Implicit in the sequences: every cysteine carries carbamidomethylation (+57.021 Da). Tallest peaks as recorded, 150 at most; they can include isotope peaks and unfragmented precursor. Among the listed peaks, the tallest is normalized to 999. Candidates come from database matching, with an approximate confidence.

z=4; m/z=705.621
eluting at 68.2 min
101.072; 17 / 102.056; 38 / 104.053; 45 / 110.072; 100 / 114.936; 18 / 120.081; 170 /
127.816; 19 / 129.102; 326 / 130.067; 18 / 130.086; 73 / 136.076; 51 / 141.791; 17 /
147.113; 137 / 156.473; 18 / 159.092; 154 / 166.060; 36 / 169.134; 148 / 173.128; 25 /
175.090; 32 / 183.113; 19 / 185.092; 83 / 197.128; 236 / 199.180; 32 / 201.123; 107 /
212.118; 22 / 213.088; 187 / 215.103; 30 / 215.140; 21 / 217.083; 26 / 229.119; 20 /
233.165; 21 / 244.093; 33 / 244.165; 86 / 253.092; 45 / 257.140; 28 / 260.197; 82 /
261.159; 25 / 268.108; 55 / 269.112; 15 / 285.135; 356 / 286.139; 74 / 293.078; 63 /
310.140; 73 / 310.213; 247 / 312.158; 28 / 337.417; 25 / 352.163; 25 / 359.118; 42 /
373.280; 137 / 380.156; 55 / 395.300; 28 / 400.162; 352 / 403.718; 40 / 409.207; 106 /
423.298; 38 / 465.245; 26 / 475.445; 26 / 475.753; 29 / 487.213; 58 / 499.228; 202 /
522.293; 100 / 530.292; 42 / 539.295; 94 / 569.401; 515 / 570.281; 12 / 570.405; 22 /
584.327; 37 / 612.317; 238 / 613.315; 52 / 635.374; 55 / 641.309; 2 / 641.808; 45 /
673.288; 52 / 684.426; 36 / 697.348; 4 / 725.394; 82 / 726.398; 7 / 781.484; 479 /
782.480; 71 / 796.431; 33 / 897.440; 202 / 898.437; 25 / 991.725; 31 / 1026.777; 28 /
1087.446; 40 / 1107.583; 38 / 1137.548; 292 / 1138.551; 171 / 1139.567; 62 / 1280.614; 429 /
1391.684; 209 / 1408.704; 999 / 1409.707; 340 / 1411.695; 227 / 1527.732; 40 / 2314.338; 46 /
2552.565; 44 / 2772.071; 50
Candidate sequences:
* FHDVLLGDIEWKNEDINPDPVLLK | 99%
Molecular formula: C130H199N31O39; Theoretical neutral mass: 2818.4541 Da; Intensity explained: 60%; Cleavages seen: 13 of 23; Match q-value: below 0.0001; Protein: Glutamate--tRNA ligase (gltX, A0A0B7GWK5); Location: 165-188; Measured neutral mass: 2818.455 Da; Order not shown by the fragments: F1-H2, G7-D8, I9-E10, W11-N17, P20-V21
Assignments: Imm-E at 102.06, Imm-H at 110.07, Imm-F at 120.08, y1-H2O at 129.10, y1-NH3 at 130.09, y1 at 147.11, Imm-W at 159.09, internal-PV-CO at 169.13, internal-PD-CO at 185.09, internal-PV at 197.13, internal-DI-CO at 201.12, internal-PD at 213.09, internal-DV at 215.10, internal-DI at 229.12, internal-NE at 244.09, internal-HD at 253.09, a2 at 257.14, y2 at 260.20, b2 at 285.14, internal-LGD at 286.14, internal-PDP at 310.14, internal-PVL at 310.21, internal-HDV at 352.16, internal-NED at 359.12, y3 at 373.28, b3 at 400.16, internal-PDPV at 409.21, internal-PVLL at 423.30, internal-HDVL at 465.25, internal-KNED at 487.21, b4 at 499.23, internal-PDPVL at 522.29, y5 at 569.40, b10(2+) at 570.28, y5 13C at 570.41, b5 at 612.32, b5 13C at 613.32, internal-PDPVLL at 635.37, y6 at 684.43, b6 at 725.39, b6 13C at 726.40, y7 at 781.48, b8 at 897.44, b8 13C at 898.44, b22(2+) at 1280.61

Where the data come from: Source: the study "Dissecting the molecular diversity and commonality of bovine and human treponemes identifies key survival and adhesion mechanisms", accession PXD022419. Conditions of this sample: material: cell pellet. Digestion protease: trypsin. Recorded on Q Exactive.